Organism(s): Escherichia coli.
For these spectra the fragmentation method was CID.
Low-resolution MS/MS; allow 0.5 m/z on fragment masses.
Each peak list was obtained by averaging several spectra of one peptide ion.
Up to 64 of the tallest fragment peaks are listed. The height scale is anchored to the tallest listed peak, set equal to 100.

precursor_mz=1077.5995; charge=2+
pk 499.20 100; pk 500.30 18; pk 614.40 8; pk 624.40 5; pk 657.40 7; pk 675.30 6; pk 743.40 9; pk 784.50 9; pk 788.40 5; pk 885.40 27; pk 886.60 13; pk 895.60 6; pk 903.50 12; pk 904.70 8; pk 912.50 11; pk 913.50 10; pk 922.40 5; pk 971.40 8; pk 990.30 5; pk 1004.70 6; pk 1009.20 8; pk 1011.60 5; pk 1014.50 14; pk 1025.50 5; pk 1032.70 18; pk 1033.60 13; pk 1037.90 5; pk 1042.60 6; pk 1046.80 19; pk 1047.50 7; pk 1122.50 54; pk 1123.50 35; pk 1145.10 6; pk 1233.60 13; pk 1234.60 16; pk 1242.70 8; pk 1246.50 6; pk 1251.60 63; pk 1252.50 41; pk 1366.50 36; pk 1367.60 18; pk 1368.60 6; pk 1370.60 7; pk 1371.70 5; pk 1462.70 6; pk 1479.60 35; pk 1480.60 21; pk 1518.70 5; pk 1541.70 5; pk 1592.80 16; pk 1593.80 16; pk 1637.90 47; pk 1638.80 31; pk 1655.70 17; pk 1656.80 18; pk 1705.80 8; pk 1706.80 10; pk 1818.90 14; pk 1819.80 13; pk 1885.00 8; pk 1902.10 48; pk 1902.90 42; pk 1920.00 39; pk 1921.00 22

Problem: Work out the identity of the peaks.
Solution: 499.20: y4, 614.40: y5, 784.50: y7, 912.50: y8, 1025.50: y9, 1122.50: y10, 1251.60: y11, 1366.50: y12, 1479.60: y13, 1592.80: y14, 1705.80: y15, 1818.90: y16, 1920.00: y17, 1009.20: y18++, 675.30: b6, 788.40: b7, 903.50: b8, 1242.70: b11, 1370.60: b12, 1655.70: b15, 1233.60: y11-H2O, 1234.60: y11-NH3, 1462.70: y13-NH3, 657.40: b6-H2O, 885.40: b8-H2O, 1014.50: b9-H2O, 500.30: y4 isotope, 886.60: b8-H2O isotope, 1123.50: y10 isotope, 1252.50: y11 isotope, 1367.60: y12 isotope, 1371.70: b12 isotope, 1480.60: y13 isotope, 1593.80: y14 isotope, 1656.80: b15 isotope, 1706.80: y15 isotope, 1819.80: y16 isotope, 1921.00: y17 isotope

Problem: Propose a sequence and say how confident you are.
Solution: HPTLLILDEPLQGLDPLNR (prob. 0.99)